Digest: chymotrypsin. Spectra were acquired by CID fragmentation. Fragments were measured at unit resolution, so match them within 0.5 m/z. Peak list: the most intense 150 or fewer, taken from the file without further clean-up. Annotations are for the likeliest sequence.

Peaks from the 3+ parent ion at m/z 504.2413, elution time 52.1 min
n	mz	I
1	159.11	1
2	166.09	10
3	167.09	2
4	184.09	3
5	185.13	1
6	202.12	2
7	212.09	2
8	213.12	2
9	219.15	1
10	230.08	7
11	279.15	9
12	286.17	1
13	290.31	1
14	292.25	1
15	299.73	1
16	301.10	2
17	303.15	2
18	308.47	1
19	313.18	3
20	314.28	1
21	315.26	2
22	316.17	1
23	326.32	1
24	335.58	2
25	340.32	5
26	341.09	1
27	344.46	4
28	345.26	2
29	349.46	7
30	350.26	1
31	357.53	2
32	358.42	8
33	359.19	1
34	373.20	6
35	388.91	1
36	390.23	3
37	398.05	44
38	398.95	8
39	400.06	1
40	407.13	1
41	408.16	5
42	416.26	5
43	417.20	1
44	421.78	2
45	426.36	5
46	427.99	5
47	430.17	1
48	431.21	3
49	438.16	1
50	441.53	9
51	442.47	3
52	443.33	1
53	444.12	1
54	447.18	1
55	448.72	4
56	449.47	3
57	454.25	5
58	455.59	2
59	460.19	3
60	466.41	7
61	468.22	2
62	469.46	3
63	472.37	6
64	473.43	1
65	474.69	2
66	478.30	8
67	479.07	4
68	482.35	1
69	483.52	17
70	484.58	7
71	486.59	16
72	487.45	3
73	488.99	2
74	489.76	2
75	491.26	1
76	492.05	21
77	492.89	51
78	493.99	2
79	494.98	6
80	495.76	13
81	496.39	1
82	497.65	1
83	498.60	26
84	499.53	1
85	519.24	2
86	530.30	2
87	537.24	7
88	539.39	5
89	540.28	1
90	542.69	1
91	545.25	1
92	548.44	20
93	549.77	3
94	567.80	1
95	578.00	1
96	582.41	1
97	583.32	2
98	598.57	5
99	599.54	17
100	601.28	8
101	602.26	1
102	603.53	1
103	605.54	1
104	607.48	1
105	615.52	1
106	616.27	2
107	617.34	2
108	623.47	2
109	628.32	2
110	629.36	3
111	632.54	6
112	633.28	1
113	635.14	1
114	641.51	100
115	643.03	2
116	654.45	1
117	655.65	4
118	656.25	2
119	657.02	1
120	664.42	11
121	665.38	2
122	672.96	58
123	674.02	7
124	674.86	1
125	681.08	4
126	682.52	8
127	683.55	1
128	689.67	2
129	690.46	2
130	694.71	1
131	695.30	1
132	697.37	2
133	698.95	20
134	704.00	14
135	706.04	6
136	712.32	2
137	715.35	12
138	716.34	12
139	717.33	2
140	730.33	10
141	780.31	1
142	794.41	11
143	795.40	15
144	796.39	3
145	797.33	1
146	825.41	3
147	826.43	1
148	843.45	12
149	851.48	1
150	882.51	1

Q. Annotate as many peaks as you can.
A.
* 166.09 = y1 +F
* 303.15 = y2 +H
* 431.21 = y3 +K
* 530.30 = y4 +V
* 601.28 = y5 +A
* 548.44 = y9^2
* 641.51 = y10^2 +W
* 698.95 = y11^2 +D
* 230.08 = b2 +ND
* 416.26 = b3 +W
* 672.96 = b11^2
* 398.05 = b3-18
* 664.42 = b11-18^2
* 202.12 = a2
* 498.60 = p-18^3
* 398.95 = b3-18 isotope
* 417.20 = b3 isotope
* 602.26 = y5 isotope

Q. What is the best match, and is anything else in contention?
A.
#1 NDWEDHLAVKHF, 0.99

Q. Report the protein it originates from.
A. Heat shock protein HSP 90-alpha A2 (HSP90AA2P, Q14568), residues 317 to 328 (shared; other genes: 2).

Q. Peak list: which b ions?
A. b2, b3 and b11.

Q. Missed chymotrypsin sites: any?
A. 2 altogether: after W3 and L7.

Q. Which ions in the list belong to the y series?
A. y1, y2, y3, y4, y5, y9, y10 and y11.